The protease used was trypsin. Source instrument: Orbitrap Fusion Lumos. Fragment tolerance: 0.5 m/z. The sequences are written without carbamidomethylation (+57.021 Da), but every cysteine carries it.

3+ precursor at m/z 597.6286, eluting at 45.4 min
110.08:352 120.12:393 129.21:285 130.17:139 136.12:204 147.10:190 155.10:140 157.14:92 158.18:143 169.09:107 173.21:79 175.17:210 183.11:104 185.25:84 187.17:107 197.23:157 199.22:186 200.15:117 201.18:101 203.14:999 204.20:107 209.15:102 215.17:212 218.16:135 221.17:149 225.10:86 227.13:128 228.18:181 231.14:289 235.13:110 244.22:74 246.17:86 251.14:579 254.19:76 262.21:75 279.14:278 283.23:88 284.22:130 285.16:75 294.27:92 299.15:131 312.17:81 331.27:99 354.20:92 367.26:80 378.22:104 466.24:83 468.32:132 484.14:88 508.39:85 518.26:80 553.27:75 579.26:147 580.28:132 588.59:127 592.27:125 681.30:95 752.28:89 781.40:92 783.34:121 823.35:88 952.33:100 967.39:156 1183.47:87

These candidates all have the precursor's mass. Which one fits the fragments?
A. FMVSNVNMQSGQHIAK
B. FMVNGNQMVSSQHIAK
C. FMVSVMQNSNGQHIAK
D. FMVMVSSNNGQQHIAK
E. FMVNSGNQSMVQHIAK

Result: D, FMVMVSSNNGQQHIAK. Matched b and y ions per candidate: 10 for A, 9 for B, 9 for C, 12 for D and 10 for E.

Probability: 99%
Annotation:
H immonium	110.08
F immonium	120.12
y1-H2O+	129.21
y1+	147.10
y2+	218.16
a2+	251.14
b2-NH3+	262.21
b2+	279.14
y3+	331.27
b3+	378.22
y4+	468.32
y5-NH3+	579.26
y11++	592.27
y7+	781.40
b15++	823.35
y11+	1183.47